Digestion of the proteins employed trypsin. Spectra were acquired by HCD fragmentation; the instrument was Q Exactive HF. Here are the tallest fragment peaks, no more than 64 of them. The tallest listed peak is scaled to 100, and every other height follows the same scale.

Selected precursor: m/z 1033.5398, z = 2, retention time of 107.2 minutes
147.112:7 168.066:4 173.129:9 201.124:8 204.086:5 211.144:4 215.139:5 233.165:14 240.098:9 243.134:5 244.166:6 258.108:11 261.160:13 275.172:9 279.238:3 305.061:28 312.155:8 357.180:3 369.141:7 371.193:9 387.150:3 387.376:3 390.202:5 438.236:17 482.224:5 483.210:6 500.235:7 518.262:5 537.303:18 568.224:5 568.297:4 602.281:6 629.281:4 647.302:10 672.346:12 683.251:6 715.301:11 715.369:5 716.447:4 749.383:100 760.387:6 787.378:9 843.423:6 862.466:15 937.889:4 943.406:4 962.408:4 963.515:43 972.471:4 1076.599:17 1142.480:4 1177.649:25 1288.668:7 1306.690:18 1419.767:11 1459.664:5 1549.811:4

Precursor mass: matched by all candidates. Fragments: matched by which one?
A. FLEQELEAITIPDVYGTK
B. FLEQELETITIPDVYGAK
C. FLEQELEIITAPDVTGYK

Option B. For the b and y ions, the match counts are 9 for A, 16 for B and 9 for C.

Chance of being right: 0.99
Annotated peaks:
749.383: y7
963.515: y9
1177.649: y11
1306.690: y12
537.303: y5
438.236: y4
1076.599: y10
862.466: y8
233.165: a2
261.160: b2
1419.767: y13
258.108: int EQ
647.302: b5
371.193: int LEQ
240.098: int EQ-H2O
275.172: y3
312.155: int PDV
201.124: y2-NH3
147.112: y1
1288.668: y12-H2O
369.141: int EQE-H2O
500.235: int LEQE
760.387: b6
390.202: b3
243.134: int LE
518.262: b4
215.139: int TI
211.144: int IP
972.471: b8-H2O
387.150: int EQE